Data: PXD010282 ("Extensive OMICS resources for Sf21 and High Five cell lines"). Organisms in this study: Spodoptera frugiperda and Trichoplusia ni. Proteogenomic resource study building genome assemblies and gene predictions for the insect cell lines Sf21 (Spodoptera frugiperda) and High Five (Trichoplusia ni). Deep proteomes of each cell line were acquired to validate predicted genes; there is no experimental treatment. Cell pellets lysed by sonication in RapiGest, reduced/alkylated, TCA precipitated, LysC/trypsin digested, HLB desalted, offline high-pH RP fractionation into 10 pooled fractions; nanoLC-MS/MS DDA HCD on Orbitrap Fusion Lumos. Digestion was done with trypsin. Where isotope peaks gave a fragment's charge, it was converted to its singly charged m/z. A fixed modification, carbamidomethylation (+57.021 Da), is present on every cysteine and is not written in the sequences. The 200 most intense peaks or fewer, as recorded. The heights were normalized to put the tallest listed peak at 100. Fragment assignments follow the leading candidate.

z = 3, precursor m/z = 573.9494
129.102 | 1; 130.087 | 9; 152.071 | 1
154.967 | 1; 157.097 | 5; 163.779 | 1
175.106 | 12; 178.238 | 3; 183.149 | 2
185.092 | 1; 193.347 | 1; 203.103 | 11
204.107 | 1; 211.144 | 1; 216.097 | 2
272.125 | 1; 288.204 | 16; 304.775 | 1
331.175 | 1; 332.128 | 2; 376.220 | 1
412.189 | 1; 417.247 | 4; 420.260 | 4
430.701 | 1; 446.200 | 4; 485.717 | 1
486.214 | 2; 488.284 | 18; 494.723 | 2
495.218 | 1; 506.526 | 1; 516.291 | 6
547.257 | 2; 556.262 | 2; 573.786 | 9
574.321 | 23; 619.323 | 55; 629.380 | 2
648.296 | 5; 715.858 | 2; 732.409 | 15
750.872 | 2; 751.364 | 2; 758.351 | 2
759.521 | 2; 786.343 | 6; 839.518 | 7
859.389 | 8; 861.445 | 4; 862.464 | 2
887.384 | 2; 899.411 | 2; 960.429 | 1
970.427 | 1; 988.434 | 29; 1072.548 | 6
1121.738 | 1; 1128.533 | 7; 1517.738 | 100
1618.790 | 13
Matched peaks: 288.204 y2 +IR | 417.247 y3 +E | 488.284 y4 +A | 619.323 y5 +M | 732.409 y6 +I | 861.445 y7 +E | 1072.548 y9 +PN | 715.858 y12++ +SRD | 1517.738 y13 +S | 1618.790 y14 +T | 203.103 b2 +TT | 648.296 b6 | 859.389 b8 +PN | 988.434 b9 +E | 494.723 b9++ | 185.092 b2-H2O | 272.125 b3-H2O | 970.427 b9-H2O | 485.717 b9-H2O++ | 175.106 a2 | 331.175 SSR internal | 332.128 MAE internal | 446.200 SSRD internal | 204.107 b2 M+1
ID: TTSSRDPNEIMAEIR
P(correct): 0.99
Runners-up: none close
Mods: none | Calculated mass: 1718.8257 Da | Precursor error: +0.4 ppm | Share of listed intensity explained: 73% | Precursor neutral mass: 1718.826 Da | Stretches of unproven order: S4-D6, P7-N8, I14-R15